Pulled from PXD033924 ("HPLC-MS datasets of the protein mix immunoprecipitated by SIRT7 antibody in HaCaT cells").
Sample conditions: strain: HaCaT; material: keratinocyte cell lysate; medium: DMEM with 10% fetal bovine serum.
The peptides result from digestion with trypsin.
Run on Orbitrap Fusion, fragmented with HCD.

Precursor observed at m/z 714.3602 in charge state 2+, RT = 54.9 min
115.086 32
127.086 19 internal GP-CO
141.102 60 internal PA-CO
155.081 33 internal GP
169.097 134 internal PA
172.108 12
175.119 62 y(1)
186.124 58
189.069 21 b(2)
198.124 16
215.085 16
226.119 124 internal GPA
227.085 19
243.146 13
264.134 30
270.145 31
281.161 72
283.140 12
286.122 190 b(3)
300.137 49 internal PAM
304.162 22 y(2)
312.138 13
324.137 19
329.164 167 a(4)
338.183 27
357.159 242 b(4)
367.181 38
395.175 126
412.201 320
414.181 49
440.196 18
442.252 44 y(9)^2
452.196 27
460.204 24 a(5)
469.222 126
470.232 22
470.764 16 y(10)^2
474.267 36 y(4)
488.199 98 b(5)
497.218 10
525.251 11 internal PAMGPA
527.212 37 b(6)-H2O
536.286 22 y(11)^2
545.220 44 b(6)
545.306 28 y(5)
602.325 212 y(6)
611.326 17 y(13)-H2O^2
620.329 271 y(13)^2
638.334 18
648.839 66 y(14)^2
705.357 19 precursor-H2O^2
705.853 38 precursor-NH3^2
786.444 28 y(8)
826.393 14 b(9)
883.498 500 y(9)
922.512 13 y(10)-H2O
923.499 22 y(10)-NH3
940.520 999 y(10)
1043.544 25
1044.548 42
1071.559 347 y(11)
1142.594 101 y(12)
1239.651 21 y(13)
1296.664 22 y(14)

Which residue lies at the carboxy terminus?
R, arginine.

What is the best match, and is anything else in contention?
MGPAMGPALGAGIER (prob. 99%)

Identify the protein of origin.
Heterogeneous nuclear ribonucleoprotein M (HNRNPM, P52272), residues 592 to 606.

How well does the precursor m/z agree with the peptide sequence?
The calculated m/z is 714.3603, so the error is -0.2 ppm.

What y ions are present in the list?
y1, y2, y4, y5, y6, y8, y9, y10, y11, y12, y13 and y14.